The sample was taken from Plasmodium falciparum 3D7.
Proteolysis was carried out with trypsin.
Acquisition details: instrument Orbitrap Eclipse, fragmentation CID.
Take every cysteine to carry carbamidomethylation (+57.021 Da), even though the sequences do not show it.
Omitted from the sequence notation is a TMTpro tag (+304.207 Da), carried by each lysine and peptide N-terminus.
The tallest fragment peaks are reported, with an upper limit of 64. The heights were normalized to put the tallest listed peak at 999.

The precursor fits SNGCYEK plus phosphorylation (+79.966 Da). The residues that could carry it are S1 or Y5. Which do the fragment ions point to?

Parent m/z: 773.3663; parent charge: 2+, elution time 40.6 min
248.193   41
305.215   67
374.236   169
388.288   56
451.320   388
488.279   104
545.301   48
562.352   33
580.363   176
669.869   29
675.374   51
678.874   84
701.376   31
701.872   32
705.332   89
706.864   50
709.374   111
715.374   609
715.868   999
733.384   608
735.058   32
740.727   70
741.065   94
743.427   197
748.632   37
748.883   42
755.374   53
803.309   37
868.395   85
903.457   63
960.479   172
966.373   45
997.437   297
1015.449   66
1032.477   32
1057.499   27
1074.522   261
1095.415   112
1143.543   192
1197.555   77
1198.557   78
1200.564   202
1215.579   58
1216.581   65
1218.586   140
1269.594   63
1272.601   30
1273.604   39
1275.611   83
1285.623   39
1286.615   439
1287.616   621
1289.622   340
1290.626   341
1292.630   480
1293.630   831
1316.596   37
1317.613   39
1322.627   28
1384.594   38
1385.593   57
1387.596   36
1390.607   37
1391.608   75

Localization to S1 is in line with y3+ at 743.427, y5+ at 960.479 and y6+ at 1074.522; localization to Y5 is not. Position of the modification: S1. Written out: S(ph)NGCYEK.

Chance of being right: 99%
Fragment assignments: 451.320: y1+, 997.437: b6-H3PO4+, 1074.522: y6+, 743.427: y3+, 580.363: y2+, 960.479: y5+, 1095.415: b6+, 488.279: b2-H3PO4+, 705.332: b4-H3PO4+, 868.395: b5-H3PO4+, 305.215: whole tag, 903.457: y4+, 545.301: b3-H3PO4+, 966.373: b5+, 803.309: b4+, 562.352: y2-H2O+, 1057.499: y6-NH3+